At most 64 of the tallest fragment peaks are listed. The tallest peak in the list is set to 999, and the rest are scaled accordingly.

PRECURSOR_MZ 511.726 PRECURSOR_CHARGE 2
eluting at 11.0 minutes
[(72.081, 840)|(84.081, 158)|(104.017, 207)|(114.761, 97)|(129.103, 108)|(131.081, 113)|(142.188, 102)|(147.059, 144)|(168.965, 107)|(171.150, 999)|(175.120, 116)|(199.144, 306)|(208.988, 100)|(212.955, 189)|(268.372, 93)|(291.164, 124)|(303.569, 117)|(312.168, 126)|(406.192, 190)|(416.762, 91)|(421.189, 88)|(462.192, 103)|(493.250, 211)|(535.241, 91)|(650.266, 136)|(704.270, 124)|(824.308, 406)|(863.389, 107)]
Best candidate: VVC(pam)DEN(deam)GSK, confident
Theoretical neutral mass: 1021.4386 Da; Bonds covered: 6 of 8; Residues the ladder does not order: G7-K9
Identified fragments:
- 171.150: a2
- 72.081: immonium V
- 824.308: y7
- 199.144: b2
- 406.192: y4
- 84.081: immonium K-NH3
- 650.266: y6
- 291.164: y3
- 129.103: y1-H2O
- 462.192: y8++
- 535.241: y5

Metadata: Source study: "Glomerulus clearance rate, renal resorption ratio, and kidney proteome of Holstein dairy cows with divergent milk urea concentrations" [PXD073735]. Source species: Bos taurus. Sample details: strain: German Holstein; material: kidney cortex and medulla; medium: total mixed ration, 15% crude protein. Protein digestion was performed with trypsin. The mass spectrometer was Q Exactive HF.